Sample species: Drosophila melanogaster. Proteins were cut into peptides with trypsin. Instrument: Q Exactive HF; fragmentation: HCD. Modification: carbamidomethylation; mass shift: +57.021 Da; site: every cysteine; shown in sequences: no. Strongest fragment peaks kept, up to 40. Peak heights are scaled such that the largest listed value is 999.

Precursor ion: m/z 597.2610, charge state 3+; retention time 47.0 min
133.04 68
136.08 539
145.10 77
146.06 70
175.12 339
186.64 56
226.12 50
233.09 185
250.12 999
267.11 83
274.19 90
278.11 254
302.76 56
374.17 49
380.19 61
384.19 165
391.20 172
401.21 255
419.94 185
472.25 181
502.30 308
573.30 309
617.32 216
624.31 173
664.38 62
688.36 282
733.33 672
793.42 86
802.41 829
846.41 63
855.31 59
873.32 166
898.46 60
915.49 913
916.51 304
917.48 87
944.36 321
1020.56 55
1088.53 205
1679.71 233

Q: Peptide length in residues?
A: Its length is 15 residues.

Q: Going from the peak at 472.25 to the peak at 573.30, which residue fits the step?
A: The gap is 101.05, which matches threonine (T), residue mass 101.05.

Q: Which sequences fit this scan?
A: EHLSMCDALCTAPER [high, 99%]

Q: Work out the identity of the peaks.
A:
imm(C(cam)): 133.04
y1: 175.12
b2: 267.11
b3: 380.19
y3-NH3: 384.19
y3: 401.21
y4: 472.25
y5: 573.30
y6: 733.33
y7: 846.41
b7-H2O: 855.31
b7: 873.32
b8: 944.36
Likely also present: NYLNADVEVR [z=2] - y2 274.19, b2 278.11, b3 391.20, y4 502.30, y5 617.32, y6 688.36, y7 802.41, y8 915.49